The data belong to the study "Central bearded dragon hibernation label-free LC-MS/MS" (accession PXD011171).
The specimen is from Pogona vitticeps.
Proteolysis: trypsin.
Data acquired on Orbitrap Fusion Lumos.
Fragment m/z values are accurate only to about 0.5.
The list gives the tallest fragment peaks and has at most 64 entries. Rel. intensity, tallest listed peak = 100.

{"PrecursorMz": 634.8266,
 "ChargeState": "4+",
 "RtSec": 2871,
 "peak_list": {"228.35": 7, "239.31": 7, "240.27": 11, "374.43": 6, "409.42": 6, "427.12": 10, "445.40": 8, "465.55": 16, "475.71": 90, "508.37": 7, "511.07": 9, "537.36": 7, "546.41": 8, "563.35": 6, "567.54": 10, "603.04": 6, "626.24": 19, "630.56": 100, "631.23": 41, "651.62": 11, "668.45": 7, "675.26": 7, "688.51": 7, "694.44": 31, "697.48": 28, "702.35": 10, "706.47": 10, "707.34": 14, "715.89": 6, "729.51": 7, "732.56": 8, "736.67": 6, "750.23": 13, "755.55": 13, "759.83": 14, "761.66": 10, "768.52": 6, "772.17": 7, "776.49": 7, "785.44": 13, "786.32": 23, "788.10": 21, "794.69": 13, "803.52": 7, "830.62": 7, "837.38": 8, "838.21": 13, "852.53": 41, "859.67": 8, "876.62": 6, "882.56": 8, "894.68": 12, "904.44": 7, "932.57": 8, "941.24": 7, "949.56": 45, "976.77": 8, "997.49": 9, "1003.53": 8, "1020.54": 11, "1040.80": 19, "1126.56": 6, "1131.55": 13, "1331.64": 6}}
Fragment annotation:
b2-NH3	240.27
y3	409.42
y7^2 or y11-H2O^3	427.12
y12^3	465.55
y8^2	475.71
y9^2	511.07
y4	537.36
b11-H2O^2	563.35
y10^2	567.54
precursor-H2O^4	630.56
y17^3	651.62
y5	668.45
y19^3	694.44
y12^2	697.48
b13^2	702.35
y6	755.55
y13^2	761.66
b8-NH3	768.52
b8	785.44
b22^3	788.10
b15^2	794.69
y7	852.53
y15^2	876.62
y16^2	941.24
y8	949.56
y17^2	976.77
b10-H2O	997.49
y9	1020.54
y19^2	1040.80
b11-NH3	1126.56
Proposed peptide: QKSIGAAEDDKPYLAPPSMKFSR (prob. 0.99)
Formula: C112H178N30O35S
Precursor error: -0.7 ppm
Protein: SH3 and multiple ankyrin repeat domains protein 1 isoform X1 (SHANK1, A0ABM5GSB1)
Neutral mass: 2535.277 Da